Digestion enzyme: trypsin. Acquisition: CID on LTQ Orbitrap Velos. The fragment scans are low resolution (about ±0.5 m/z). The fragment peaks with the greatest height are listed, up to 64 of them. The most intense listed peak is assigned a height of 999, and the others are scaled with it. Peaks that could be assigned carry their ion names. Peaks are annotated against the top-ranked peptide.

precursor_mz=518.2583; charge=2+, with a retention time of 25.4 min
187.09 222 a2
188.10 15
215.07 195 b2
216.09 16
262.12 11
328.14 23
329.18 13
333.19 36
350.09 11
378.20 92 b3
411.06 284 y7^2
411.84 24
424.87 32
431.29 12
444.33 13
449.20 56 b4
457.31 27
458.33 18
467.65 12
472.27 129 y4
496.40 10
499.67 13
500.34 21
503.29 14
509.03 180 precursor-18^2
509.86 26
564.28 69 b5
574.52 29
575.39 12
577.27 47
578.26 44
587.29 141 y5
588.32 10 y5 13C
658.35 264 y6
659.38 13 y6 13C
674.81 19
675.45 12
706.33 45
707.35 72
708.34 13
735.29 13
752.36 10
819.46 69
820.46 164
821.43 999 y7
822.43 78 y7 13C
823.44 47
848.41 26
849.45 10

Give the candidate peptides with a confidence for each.
TLYADPAER
Match probability: 99%